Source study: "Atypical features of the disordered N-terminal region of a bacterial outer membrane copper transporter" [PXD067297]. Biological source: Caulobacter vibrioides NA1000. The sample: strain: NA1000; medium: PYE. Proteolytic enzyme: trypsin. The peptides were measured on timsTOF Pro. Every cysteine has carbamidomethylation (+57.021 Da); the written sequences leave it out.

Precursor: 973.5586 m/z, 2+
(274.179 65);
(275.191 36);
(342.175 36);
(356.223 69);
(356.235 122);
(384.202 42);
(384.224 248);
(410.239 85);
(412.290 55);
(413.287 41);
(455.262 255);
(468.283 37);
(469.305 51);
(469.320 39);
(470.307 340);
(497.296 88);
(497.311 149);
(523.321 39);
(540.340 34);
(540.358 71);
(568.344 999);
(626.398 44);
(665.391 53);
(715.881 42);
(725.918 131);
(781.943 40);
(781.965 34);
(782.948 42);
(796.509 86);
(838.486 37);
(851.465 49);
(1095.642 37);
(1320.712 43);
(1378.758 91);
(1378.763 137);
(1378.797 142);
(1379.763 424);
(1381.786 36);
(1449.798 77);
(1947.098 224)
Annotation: 470.31 -> y4 | 626.40 -> y6 +GV | 796.51 -> y8 +GL | 1095.64 -> y11 +GLE | 1378.76 -> y14 +PEG | 1449.80 -> y15 +A | 781.94 -> y16(2+) +L | 838.49 -> y17(2+) +I | 384.22 -> b5 | 497.31 -> b6 +L | 568.34 -> b7 +A | 665.39 -> b8 +P | 851.47 -> b10 +EG | 1320.71 -> b15 | 356.24 -> y3-NH3
Call: GAAAILAPEGGLEGLGVPVVR
ID confidence: 90%
Modified residues: none | Chemical formula: C87H148N24O26 | Matched intensity: 53% | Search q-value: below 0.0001 | Neutral mass: 1945.103 Da | Residues whose order the peaks leave open: G1-A4, E9-G10, G11-E13, G14-L15, G16-V17, P18-R21